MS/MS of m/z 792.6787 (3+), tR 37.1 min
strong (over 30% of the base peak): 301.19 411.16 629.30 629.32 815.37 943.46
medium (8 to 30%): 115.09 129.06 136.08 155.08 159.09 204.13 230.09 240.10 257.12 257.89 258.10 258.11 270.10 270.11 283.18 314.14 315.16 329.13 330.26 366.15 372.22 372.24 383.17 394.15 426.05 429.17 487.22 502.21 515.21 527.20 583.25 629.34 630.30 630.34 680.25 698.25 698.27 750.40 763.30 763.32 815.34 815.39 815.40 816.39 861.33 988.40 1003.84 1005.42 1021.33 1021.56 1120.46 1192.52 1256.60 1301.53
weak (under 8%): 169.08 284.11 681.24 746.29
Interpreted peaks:
155.08 → internal PG
159.09 → imm. W
204.13 → y2
240.10 → b2-18
257.12 → internal QQ
258.11 → b2
270.11 → internal PGD
283.18 → y3-18
301.19 → y3
314.14 → internal ANQ
315.16 → y6^2
329.13 → internal PC(cam)A
372.22 → y4
411.16 → b4-18
429.17 → b4
515.21 → y5-17
583.25 → b6
629.30 → y6
630.30 → y6 isotope
680.25 → b7-18
681.24 → b7-17
698.27 → b7
815.39 → y7
816.39 → y7 isotope
861.33 → b8
943.46 → y8
1021.33 → b9
1120.46 → b10
1256.60 → y11
Assignment: EQGNPGDYC(cam)VANQQWPC(cam)APGK
Match confidence: 0.99
Monoisotopic mass: 2375.0059 Da; Matched intensity: 58%; Bond coverage: 13 of 20; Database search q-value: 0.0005; Precursor neutral mass: 2375.014 Da; Residues whose order the peaks leave open: E1-Q2, G3-N4, P5-G6, A11-Q13, P16-C17, G20-K21

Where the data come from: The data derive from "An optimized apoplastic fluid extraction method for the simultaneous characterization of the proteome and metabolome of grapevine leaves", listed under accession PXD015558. Source organism: Vitis vinifera. Recorded for this sample: material: leaf apoplastic fluid; extract: apoplastic proteins, methanol/ammonium acetate precipitated, in-gel trypsin digest. Proteins were proteolysed with trypsin. Instrument: TripleTOF 6600.